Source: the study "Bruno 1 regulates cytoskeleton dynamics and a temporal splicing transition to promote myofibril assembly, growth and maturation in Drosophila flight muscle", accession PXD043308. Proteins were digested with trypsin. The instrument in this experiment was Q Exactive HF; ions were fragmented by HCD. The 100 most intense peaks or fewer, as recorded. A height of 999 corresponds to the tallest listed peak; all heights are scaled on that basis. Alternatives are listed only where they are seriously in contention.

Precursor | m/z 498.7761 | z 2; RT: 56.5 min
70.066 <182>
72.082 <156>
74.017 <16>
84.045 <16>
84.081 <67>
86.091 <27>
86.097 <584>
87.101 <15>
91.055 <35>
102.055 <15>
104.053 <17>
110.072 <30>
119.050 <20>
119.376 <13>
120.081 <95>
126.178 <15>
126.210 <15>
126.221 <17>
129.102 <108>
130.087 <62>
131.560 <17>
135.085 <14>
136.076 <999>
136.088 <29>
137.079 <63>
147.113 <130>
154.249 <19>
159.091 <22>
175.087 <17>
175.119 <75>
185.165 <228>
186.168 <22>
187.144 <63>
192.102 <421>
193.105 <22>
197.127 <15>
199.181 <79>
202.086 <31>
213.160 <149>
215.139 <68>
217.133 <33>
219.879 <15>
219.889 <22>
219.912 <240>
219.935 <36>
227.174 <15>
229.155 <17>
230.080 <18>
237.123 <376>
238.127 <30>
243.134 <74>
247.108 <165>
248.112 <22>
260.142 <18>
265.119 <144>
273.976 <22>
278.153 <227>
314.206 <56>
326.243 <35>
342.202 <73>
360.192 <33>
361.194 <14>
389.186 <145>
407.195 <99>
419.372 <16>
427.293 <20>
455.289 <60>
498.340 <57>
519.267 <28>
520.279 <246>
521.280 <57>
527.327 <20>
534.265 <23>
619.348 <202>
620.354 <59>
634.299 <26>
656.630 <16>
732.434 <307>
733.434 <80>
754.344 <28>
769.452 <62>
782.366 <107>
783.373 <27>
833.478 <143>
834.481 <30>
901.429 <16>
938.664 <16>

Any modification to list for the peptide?
No reportable modification.

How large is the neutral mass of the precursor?
995.538 Da, which is the difference m/z − 1.00728 multiplied by 2.

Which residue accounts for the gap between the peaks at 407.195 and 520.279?
The match is leucine or isoleucine (L/I): gap 113.084, residue mass 113.084.

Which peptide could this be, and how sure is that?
{"YTLVLEMK": "99%"}

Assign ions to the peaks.
Y immonium 136.076
L/I immonium 86.097
a2 237.123
y6 732.434
y4 520.279
LV-CO internal 185.165
y2 278.153
y5 619.348
b2-H2O 247.108
V immonium 72.082
LV internal 213.160
y3-H2O 389.186
b2 265.119
y7 833.478
y1 147.113
y1-H2O 129.102
y3 407.195
y6 13C 733.434
LE internal 243.134
VLE internal 342.202
TL internal 215.139
K-NH3 immonium 84.081
Y immonium 13C 137.079
TL-CO internal 187.144
y1-NH3 130.087
LVLE internal 455.289
y5 13C 620.354
y4 13C 521.280
TLV internal 314.206
LVL internal 326.243
b3-H2O 360.192
a2 13C 238.127
y7 13C 834.481
b2-H2O 13C 248.112
LV-CO internal 13C 186.168
TLVL internal 427.293
y2-H2O 260.142
M immonium 104.053
E-H2O immonium 84.045
L/I immonium 13C 87.101
TL-H2O internal 197.127
E immonium 102.055
b3-H2O 13C 361.194

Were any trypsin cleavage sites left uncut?
Missed sites: 0.

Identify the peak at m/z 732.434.
For m/z 732.434, the assignment is y6: the last 6 residues (LVLEMK), charge 1+.